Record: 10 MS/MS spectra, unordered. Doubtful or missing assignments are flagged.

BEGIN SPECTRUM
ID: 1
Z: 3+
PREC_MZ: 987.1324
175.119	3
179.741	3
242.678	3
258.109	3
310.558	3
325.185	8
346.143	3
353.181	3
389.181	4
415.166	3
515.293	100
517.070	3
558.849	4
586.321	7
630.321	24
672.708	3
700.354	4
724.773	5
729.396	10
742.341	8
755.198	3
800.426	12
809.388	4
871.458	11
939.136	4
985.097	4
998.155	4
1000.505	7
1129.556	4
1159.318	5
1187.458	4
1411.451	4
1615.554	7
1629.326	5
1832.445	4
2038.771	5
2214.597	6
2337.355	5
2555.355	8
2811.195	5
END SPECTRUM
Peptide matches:
* EAGIVTEPLGEMVDSSGASEEAAVDPGSVR [very likely, 90%]
Modifications: none; Precursor mass error: -0.4 ppm; Protein match: Histone-lysine N-methyltransferase NSD2 (Nsd2, Q8BVE8); Precursor neutral mass: 2958.375 Da
Fragment ions: [(515.293, "y5"), (630.321, "y6"), (800.426, "y8"), (871.458, "y9"), (729.396, "y7"), (1000.505, "y10"), (700.354, "b7"), (1129.556, "y11"), (353.181, "b4-H2O"), (346.143, "int(MVD)"), (258.109, "b3"), (175.119, "y1")]

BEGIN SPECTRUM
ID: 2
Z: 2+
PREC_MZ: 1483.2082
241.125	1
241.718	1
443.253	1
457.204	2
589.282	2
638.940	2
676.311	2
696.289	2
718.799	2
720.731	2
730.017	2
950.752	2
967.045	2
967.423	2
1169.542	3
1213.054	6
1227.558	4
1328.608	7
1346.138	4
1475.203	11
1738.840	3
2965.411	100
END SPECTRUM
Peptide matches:
* TLEVVSPSQSVTGSAGHTPYYQSPTDEK [toss-up, 60%]
Precursor neutral mass: 2964.402 Da
Fragment ions: [(2965.411, "prec"), (1328.608, "y11"), (1227.558, "y10"), (1738.840, "b18"), (589.282, "y5"), (967.423, "y8"), (676.311, "y6"), (443.253, "b4")]

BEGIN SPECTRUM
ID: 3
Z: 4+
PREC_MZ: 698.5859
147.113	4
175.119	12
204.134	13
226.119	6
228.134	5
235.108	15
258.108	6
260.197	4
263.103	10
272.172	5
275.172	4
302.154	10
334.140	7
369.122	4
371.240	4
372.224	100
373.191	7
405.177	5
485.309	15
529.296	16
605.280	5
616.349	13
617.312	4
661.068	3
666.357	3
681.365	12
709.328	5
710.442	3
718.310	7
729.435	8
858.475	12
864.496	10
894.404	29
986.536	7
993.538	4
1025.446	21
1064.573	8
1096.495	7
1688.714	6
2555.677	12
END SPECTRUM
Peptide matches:
* GGPPGQFHDNANGGQNGTVQEIMIPAGK [very likely, 90%]
Modifications: none; Precursor mass error: +0.0 ppm; Protein match: Far upstream element-binding protein 2 (Khsrp, Q3U0V1); Precursor neutral mass: 2790.314 Da
Fragment ions: [(372.224, "y4"), (894.404, "b19-H2O^2"), (485.309, "y5"), (616.349, "y6"), (204.134, "y2"), (858.475, "y8"), (729.435, "y7"), (986.536, "y9"), (258.108, "int(QE)"), (1688.714, "b18-H2O"), (226.119, "int(PAG)"), (228.134, "int(VQ)"), (147.113, "y1"), (275.172, "y3")]

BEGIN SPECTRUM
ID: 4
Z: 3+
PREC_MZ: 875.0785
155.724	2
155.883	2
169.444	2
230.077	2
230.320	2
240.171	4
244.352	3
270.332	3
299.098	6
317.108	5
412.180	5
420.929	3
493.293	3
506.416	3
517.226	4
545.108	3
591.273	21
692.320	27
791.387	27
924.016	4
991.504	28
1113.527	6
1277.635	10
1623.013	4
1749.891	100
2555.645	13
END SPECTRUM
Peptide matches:
* DNSISPESDVDTASTISLVTGETER [very likely, 90%]
Modifications: none; Precursor mass error: -0.3 ppm; Protein match: Centrosomal protein of 170 kDa (Cep170, Q6A065); Precursor neutral mass: 2622.214 Da
Fragment ions: [(991.504, "y9"), (692.320, "y6"), (791.387, "y7"), (591.273, "y5"), (299.098, "b3-H2O"), (317.108, "b3"), (412.180, "b4-H2O"), (517.226, "b5"), (230.077, "b2")]

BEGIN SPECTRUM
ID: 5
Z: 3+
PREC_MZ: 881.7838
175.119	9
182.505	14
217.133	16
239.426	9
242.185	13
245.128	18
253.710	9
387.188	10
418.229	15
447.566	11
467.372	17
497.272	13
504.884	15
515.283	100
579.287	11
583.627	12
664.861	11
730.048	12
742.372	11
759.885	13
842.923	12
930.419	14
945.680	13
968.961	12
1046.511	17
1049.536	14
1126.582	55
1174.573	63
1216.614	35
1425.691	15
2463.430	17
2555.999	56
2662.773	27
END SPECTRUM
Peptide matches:
* LKNPSSQVSGQPFVQTTNQSPPSSK [very likely, 90%]
Modifications: none; Precursor mass error: -0.2 ppm; Protein match: Poly(A) RNA polymerase, mitochondrial (Mtpap, Q9D0D3); Precursor neutral mass: 2642.330 Da
Fragment ions: [(515.283, "y5"), (1174.573, "y11"), (1126.582, "b11"), (245.128, "int(PF)"), (1046.511, "y10"), (217.133, "int(PF-CO)"), (418.229, "y4"), (242.185, "b2"), (497.272, "y5-H2O"), (842.923, "y16-H2O^2")]

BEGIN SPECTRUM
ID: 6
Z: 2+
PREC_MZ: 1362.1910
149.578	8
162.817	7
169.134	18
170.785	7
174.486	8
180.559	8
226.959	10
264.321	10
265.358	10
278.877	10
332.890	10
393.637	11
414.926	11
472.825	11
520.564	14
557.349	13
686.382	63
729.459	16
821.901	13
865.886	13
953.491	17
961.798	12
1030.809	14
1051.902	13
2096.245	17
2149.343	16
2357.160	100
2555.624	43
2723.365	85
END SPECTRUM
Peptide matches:
* LGPVPSATTEPAEAQSATSELPQNVTK [toss-up, 60%]
Precursor neutral mass: 2722.367 Da
Fragment ions: [(2357.160, "y23"), (2723.365, "prec"), (686.382, "y6"), (953.491, "b10")]

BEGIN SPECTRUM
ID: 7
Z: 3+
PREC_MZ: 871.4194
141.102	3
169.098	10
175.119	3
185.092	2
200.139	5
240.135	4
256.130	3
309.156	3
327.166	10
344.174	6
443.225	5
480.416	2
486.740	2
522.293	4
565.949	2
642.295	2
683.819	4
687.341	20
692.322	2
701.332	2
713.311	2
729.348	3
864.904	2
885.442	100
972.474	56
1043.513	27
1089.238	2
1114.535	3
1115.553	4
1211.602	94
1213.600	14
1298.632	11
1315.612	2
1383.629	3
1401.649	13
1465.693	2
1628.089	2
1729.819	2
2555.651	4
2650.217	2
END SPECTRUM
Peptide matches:
* AKPAAQSEEETATSPAASPTPQSAER [very likely, 90%]
Modifications: none; Precursor mass error: +0.1 ppm; Protein match: Eukaryotic translation initiation factor 3 subunit B (Eif3b, Q8JZQ9); Precursor neutral mass: 2611.236 Da
Fragment ions: [(885.442, "y8"), (1211.602, "y12"), (972.474, "y9"), (1043.513, "y10"), (687.341, "y6"), (1401.649, "b14"), (1298.632, "y13"), (169.098, "int(PA)"), (327.166, "int(TPQ)"), (344.174, "y6^2"), (443.225, "y8^2"), (200.139, "b2"), (240.135, "int(PAA)"), (309.156, "int(TPQ-H2O)"), (175.119, "y1"), (1383.629, "b14-H2O"), (141.102, "int(PA-CO)"), (256.130, "int(SPA)"), (701.332, "b14^2"), (486.740, "y9^2"), (692.322, "b14-H2O^2"), (185.092, "int(SP)")]

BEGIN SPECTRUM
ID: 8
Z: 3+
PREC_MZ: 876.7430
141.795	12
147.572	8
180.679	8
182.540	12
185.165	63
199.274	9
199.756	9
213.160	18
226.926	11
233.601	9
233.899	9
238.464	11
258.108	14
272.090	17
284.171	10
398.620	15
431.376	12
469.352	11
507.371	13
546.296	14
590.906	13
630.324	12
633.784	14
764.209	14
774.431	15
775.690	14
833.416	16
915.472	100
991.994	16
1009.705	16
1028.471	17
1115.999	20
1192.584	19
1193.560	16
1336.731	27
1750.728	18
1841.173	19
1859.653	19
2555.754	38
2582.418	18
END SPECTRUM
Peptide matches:
* VLGEAGLSETNFSEMTEATDYVHK [toss-up, 60%]
Precursor neutral mass: 2627.207 Da
Fragment ions: [(185.165, "a2"), (213.160, "b2"), (833.416, "y7"), (546.296, "y4"), (284.171, "y2")]

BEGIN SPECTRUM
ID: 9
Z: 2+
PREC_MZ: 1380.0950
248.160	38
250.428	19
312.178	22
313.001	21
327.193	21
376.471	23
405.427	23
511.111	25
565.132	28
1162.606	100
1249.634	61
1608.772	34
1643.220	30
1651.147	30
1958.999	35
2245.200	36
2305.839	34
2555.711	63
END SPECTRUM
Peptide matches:
* DVM(+15.99)SDETNNEETESPSQEFVNITK [toss-up, 60%]
Precursor neutral mass: 2758.175 Da
Fragment ions: [(1162.606, "y10"), (1249.634, "y11"), (248.160, "y2"), (1608.772, "y14")]

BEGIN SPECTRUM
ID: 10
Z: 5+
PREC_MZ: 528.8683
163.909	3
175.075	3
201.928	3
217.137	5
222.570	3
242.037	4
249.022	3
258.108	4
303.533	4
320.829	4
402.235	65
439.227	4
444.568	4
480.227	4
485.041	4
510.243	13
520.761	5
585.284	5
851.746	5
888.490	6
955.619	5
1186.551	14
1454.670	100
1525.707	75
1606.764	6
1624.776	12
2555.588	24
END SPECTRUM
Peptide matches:
* GRPAPGFHHGDGPGNAVQEIMIPASK [toss-up, 60%]
Precursor neutral mass: 2639.305 Da
Fragment ions: [(1454.670, "b15"), (1525.707, "b16"), (402.235, "y4"), (1186.551, "b12"), (1624.776, "b17"), (1606.764, "b17-H2O"), (888.490, "y8"), (258.108, "int(QE)")]

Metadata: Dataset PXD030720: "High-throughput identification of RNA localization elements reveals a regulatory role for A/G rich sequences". The analysed material came from Mus musculus. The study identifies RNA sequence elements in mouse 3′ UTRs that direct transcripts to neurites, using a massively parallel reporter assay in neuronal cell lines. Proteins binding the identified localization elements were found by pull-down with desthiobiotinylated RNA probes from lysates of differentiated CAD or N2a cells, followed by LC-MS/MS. Peptides were produced with trypsin as the protease. For these measurements the instrument was Q Exactive HF. Processing: isotope clusters collapsed and converted to charge 1; other peaks left as measured.